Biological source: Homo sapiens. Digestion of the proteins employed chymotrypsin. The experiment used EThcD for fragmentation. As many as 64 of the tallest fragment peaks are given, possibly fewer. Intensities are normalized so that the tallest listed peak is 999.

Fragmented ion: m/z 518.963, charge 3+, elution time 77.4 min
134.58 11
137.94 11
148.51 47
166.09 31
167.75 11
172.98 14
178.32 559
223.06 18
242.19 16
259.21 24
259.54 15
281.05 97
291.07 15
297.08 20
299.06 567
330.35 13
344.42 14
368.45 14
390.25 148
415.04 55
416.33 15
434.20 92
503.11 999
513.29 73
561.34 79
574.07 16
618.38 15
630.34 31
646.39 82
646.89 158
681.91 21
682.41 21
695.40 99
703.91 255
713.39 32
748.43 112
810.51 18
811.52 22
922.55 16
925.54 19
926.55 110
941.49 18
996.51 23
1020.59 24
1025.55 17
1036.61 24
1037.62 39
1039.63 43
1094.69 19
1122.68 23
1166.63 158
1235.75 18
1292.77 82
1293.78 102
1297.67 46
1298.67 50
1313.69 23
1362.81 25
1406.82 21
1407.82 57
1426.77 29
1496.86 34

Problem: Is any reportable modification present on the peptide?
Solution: None.

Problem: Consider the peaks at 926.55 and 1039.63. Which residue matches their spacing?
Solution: The residue mass of leucine or isoleucine (L/I) is 113.08, which matches the gap of 113.08.

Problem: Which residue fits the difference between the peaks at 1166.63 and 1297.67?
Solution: The distance between the peaks is 131.04, which fits the residue mass of methionine (M), 131.04.

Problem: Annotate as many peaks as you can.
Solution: 166.09 y1; 242.19 b2; 259.21 c2; 390.25 c3; 434.20 y4; 513.29 p-NH3³⁺; 561.34 b10²⁺; 618.38 c11²⁺; 630.34 z6; 646.89 c12²⁺; 695.40 b13²⁺; 703.91 c13²⁺; 713.39 z13²⁺; 810.51 c7-H; 811.52 c7; 925.54 c8-H; 926.55 c8; 941.49 z9; 1039.63 c9; 1166.63 z11; 1235.75 c11; 1292.77 c12; 1293.78 c12 13C; 1297.67 z12; 1298.67 z12+H; 1313.69 y12; 1406.82 c13; 1426.77 z13+H

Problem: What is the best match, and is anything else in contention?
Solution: IKMKPVPDLVPGNF - almost certain, 99%

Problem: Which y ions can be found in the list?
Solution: y1, y4 and y12.

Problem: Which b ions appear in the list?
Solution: b2, b10 and b13.

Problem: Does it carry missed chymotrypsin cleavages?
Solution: 1 (after L9).